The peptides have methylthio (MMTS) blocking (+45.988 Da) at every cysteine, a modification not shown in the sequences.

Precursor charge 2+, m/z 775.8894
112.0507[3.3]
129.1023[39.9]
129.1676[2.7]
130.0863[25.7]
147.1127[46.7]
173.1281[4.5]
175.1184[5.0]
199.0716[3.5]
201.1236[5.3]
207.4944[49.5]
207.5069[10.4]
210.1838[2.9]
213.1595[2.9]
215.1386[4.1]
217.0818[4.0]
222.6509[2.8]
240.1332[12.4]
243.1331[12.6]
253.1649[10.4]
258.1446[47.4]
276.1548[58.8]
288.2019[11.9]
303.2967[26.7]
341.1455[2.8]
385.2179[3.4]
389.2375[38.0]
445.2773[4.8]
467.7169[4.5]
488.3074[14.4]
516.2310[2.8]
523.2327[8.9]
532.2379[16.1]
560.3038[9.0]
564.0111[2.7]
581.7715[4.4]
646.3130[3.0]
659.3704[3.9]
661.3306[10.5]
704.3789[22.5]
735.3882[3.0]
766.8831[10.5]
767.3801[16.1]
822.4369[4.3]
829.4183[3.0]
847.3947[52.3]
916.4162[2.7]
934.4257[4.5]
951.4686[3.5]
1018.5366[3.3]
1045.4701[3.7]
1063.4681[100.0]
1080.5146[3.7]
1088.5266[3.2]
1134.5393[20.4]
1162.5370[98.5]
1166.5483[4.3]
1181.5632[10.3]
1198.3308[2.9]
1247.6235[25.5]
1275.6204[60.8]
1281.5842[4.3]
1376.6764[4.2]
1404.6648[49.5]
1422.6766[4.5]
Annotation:
y1	147.11
y2	276.15
y3	389.24
y4	488.31
y6	704.38
y10	1166.55
y11	1281.58
b3	385.22
b5	661.33
b7	847.39
b8	934.43
b8(2+)	467.72
b9	1063.47
b9(2+)	532.24
b10	1162.54
b10(2+)	581.77
b11	1275.62
b12	1404.66
y1-18	129.10
y1-17	130.09
y2-18	258.14
b2-17	253.16
b8-18	916.42
b9-18(2+)	523.23
a10	1134.54
a11	1247.62
a12	1376.68
parent-18(2+)	766.88
parent-17(2+)	767.38
internal SE-18	199.07
internal VI	213.16
internal IE-28	215.14
internal SE	217.08
internal IE	243.13
Top hit: LRDFEADSEVIEK
Confidence in the match: very strong, 99%
PTMs: none
Chemical formula: C67H107N17O25
Matched intensity: 80%
Backbone bonds with an ion: 9 of 12
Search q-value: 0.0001
Protein: Utrophin (Utrn, E9Q6R7)
Residues: 1018-1030
Stretches of unproven order: L1-R2, F4-E5, A6-D7

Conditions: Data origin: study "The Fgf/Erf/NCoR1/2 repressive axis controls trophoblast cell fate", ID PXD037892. Sample from Mus musculus. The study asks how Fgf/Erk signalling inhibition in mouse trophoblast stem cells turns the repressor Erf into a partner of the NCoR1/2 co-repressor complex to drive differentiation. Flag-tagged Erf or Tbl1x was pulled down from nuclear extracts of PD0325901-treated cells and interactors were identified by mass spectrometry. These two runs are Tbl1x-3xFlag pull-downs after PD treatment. Sample details: strain: TSGFP trophoblast stem cell line; material: trophoblast stem cells; genotype: Tbl1x-3xFlag overexpression; treatment: PD0325901; dose: 3 µM; extract: anti-FLAG co-immunoprecipitation of nuclear extract, on-bead digest; method: Q Exactive HF. Digest: trypsin. Fragmentation mode: HCD.